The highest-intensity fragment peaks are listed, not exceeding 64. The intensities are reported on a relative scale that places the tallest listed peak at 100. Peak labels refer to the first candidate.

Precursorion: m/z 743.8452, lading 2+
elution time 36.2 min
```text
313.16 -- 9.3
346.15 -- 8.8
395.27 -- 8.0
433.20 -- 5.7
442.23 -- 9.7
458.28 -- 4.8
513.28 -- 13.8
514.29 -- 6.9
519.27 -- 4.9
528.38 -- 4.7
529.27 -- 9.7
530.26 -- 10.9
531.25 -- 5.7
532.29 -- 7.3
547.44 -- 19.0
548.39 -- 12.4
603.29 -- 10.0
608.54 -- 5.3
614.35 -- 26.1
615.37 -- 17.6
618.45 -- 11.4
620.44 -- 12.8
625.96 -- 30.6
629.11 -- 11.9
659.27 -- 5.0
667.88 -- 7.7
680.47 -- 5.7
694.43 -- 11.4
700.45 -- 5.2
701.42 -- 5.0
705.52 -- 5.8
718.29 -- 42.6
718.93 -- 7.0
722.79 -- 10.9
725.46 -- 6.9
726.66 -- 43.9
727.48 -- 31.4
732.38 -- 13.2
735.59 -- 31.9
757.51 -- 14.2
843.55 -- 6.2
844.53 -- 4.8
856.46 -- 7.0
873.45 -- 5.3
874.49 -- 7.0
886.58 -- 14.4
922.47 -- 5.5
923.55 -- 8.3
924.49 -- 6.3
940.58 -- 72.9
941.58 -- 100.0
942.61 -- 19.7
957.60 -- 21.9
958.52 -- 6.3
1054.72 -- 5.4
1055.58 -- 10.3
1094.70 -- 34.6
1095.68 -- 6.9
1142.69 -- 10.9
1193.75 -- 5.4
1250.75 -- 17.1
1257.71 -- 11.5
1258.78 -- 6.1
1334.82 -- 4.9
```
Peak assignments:
313.16	y2+
442.23	y3+
513.28	y4+
614.35	y5+
843.55	y7+
940.58	y8+
1054.72	y9+
629.11	y11++
346.15	b3+
433.20	b4+
547.44	b5+
873.45	b8+
725.46	y6-NH3+
922.47	y8-H2O+
923.55	y8-NH3+
529.27	b5-H2O+
530.26	b5-NH3+
856.46	b8-NH3+
957.60	b9-NH3+
519.27	a5+
958.52	b9-NH3+ isotope
Suggested sequence: MVDSNPTQTAEQR(+10)
Estimated confidence: 99%
Monoisotopic mass: 1485.6757 Da
Error: +0.1 ppm
Intensity explained: 30%
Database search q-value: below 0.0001
Protein: ATP synthase subunit delta (atpH, A6QIV0)
Location: 45-57
Organism: Staphylococcus aureus
Observed mass: 1485.676 Da
Order not shown by the fragments: M1-V2, T7-Q8, Q12-R13

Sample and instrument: Species: Staphylococcus aureus subsp. aureus str. Newman. Proteolysis: trypsin. Fragmentation | CID. MS2 resolution: low (0.5 m/z tolerance).